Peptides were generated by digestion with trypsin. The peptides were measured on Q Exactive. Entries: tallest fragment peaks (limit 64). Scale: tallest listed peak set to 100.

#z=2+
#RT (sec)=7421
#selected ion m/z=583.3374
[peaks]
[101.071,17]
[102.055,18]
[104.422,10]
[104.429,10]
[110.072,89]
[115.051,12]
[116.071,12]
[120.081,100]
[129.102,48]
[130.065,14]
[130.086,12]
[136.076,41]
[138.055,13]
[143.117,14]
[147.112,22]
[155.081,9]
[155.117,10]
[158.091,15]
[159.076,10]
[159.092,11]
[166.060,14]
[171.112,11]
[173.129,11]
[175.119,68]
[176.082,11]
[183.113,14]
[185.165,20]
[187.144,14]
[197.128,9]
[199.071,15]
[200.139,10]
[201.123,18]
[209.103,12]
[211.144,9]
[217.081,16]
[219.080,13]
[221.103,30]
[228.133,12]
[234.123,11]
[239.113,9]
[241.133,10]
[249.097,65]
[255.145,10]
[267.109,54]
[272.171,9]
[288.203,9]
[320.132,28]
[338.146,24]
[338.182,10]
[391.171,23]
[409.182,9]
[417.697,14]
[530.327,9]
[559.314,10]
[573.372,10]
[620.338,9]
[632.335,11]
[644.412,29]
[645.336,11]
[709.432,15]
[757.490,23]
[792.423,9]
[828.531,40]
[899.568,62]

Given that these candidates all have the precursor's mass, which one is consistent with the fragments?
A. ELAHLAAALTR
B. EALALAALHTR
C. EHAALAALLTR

C (EHAALAALLTR). Series b and y, matched ions: 1 for A, 1 for B and 9 for C.

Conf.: confident, 99%
Assignments: 102.06 a1 | 110.07 Imm-H | 158.09 y1-NH3 | 175.12 y1 | 209.10 int(HA) | 239.11 a2 | 249.10 b2-H2O | 267.11 b2 | 320.13 b3-H2O | 338.15 b3 | 391.17 b4-H2O | 409.18 b4 | 573.37 y5 | 644.41 y6 | 757.49 y7 | 828.53 y8 | 899.57 y9